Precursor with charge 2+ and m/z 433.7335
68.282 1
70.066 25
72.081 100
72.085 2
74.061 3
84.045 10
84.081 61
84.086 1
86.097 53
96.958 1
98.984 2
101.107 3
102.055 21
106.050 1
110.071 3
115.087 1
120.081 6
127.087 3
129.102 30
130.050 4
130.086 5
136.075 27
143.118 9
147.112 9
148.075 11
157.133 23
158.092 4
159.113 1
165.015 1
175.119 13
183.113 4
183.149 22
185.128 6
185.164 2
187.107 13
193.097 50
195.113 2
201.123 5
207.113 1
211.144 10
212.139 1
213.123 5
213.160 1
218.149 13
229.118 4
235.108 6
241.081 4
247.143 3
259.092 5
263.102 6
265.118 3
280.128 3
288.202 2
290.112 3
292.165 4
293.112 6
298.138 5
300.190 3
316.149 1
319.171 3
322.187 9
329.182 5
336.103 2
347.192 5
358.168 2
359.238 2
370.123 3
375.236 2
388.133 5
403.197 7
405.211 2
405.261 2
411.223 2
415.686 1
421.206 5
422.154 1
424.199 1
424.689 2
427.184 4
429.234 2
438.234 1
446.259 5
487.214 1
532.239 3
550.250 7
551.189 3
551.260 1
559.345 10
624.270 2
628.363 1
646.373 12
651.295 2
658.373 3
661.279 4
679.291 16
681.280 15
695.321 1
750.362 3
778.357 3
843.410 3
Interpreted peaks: 72.081 is imm(V), 84.081 is imm(K-NH3), 86.097 is imm(L/I), 193.097 is a1, 129.102 is y1-H2O, 136.075 is imm(Y), 102.055 is imm(E), 218.149 is y2, 646.373 is y6, 559.345 is y5, 84.045 is imm(E-H2O), 147.112 is y1, 403.197 is b3-H2O, 130.086 is y1-NH3, 201.123 is y2-NH3, 446.259 is y4, 421.206 is b3, 329.182 is y3-H2O, 347.192 is y3, 229.118 is internal-VE, 101.107 is imm(K), 290.112 is b2-H2O, 300.190 is internal-SLV, 280.128 is a2, 429.234 is y4-NH3, 185.164 is internal-LV-CO, 213.160 is internal-LV, 628.363 is y6-H2O
Assignment: (cam)-YSLVEAK
P(correct): 0.75
Lower-ranked matches: something else [0.25]
Precursor neutral mass: 865.452 Da

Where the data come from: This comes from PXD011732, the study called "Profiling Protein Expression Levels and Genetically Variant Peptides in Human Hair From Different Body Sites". The sample was taken from Homo sapiens. Proteolysis was carried out with trypsin. Spectra from Q Exactive, fragmentation method HCD.